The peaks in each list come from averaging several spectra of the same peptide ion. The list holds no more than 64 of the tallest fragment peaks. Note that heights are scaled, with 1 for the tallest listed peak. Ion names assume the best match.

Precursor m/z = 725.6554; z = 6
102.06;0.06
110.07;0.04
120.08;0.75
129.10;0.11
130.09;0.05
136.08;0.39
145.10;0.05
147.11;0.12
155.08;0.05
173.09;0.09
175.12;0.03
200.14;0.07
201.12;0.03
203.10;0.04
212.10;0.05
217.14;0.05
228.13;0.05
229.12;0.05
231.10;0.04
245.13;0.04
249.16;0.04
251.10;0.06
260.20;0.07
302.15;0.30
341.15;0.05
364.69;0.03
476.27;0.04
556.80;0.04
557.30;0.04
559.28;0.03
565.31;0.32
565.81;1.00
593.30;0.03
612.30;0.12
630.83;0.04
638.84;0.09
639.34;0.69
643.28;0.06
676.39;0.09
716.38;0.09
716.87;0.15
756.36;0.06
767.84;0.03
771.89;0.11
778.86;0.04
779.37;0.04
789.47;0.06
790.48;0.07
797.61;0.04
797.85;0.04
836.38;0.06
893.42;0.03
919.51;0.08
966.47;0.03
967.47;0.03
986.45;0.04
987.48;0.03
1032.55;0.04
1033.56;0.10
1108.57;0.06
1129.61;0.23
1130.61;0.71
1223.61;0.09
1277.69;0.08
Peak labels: [(102.06, "immonium E"), (110.07, "immonium H"), (120.08, "immonium F"), (129.10, "y1-H2O"), (130.09, "y1-NH3"), (136.08, "immonium Y"), (147.11, "y1"), (251.10, "a2"), (643.28, "b5"), (756.36, "b6"), (778.86, "y13 2+"), (779.37, "y13 2+ isotope"), (836.38, "y14 2+"), (893.42, "b21 3+"), (966.47, "y16 2+")]
Top candidate: YDNHLLEDYTEEEFKQM(ox)DTFIDHDRDM(ox)TFSYAAVK
Est. probability: 0.60
Other possibilities: none of these (prob. 0.40)

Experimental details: Sampled organism(s): Escherichia coli. Acquired with HCD fragmentation.